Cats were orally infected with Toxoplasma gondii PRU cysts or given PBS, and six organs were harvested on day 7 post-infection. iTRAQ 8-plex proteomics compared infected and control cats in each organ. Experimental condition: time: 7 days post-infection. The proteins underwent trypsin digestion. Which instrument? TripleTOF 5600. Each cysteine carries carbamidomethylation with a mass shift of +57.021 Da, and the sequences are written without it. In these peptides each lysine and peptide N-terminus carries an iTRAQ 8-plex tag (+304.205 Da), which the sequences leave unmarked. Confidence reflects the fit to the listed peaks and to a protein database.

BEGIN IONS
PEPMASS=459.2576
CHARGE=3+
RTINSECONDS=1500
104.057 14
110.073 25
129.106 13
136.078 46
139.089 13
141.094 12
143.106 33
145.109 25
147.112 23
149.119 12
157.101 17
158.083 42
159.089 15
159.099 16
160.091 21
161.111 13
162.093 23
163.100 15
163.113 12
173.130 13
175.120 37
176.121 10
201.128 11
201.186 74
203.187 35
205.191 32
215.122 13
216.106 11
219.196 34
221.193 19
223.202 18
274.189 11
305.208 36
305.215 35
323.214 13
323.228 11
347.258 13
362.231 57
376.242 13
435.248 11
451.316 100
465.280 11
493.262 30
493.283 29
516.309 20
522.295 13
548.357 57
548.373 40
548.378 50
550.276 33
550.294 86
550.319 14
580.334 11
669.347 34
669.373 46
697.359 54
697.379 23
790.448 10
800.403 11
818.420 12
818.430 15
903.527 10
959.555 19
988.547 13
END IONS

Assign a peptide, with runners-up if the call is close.
GMGFMPK (secure, 98%)

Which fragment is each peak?
y1 451.316
y2 548.373
b1 362.231
b2 493.283
b3 550.294
b4 697.359
a2 465.280
a3 522.295

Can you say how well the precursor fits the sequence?
The expected m/z is 459.2611, making the error -7.5 ppm.

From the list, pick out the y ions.
y1 and y2.

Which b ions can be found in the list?
b1, b2, b3 and b4.

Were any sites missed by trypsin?
No.